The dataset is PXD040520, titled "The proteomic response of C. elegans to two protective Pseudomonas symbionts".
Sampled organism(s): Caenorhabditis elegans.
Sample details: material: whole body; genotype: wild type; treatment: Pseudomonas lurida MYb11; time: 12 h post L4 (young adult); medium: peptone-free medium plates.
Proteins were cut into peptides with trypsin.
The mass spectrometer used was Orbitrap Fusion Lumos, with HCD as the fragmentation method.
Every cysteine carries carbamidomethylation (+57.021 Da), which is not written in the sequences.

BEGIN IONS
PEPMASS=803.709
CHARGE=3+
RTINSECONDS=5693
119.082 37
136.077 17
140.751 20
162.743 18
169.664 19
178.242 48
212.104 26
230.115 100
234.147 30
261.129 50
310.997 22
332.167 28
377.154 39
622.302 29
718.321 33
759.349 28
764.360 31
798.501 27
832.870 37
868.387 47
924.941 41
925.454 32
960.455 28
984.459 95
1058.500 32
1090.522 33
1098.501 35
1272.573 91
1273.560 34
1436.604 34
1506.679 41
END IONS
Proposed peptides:
1) TQM[Oxidation]LALASAAYSSNPQHCLDSK, probability 99%
Monoisotopic mass: 2408.1100 Da; Matched intensity: 70%; Source protein: Fungal lipase-type domain-containing protein (CELE_F28H7.3, Q19891); Protein positions: 34-55
Interpreted peaks:
- 230.115: b_2+
- 984.459: y_8+
- 1272.573: y_11+
- 261.129: internal M[Oxidation]L
- 868.387: y_16++
- 924.941: y_17++
- 1506.679: y_13+
- 377.154: b_3+
- 832.870: y_15++
- 1098.501: y_9+
- 1090.522: y_20++
- 718.321: y_12++
- 234.147: y_2+
- 622.302: y_5+
- 759.349: y_6+
- 332.167: internal M[Oxidation]LA
- 960.455: y_18++
- 212.104: b_2-H2O+
- 136.077: Imm-Y